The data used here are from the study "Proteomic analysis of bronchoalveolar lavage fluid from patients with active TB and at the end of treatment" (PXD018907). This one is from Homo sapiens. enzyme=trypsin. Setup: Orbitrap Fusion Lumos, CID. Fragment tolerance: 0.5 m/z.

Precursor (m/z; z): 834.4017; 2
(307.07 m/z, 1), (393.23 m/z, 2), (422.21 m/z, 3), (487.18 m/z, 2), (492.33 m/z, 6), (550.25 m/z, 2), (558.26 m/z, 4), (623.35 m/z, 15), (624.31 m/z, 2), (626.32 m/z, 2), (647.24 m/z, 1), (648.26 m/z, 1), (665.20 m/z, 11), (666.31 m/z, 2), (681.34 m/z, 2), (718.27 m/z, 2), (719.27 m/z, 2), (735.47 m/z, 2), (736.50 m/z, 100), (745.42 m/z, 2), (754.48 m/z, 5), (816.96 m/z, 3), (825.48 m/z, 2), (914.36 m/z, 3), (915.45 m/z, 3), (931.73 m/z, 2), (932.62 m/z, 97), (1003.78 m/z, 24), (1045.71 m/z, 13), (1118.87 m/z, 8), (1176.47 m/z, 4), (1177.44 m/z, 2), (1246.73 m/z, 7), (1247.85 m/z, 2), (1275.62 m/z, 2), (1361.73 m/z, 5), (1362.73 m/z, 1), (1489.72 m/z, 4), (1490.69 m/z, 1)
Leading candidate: [TMT6plex]-YVMLPVADQDQC[Carbamidomethyl] (99%)
Modifications: a TMT 6/10/11-plex tag on the N-terminus and carbamidomethylation on C12
Monoisotopic mass: 1666.7898 Da
Error: -0.6 ppm
Explained intensity: 92%
Cleavages seen: 8 of 11
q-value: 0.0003
Order taken from the database: L4-A7
Ions assigned: 307.07 (y2), 393.23 (b1), 422.21 (y3), 492.33 (b2), 550.25 (y4), 623.35 (b3), 624.31 (b3 M+1), 665.20 (y5), 666.31 (y5 M+1), 718.27 (y6-H2O), 736.50 (b4 or y6), 825.48 (precursor-H2O++), 914.36 (y8-H2O), 915.45 (y8-NH3), 932.62 (b6 or y8), 1003.78 (b7), 1045.71 (y9), 1118.87 (b8), 1176.47 (y10), 1177.44 (y10 M+1), 1246.73 (b9), 1247.85 (b9 M+1), 1275.62 (y11), 1361.73 (b10), 1362.73 (b10 M+1), 1489.72 (b11), 1490.69 (b11 M+1)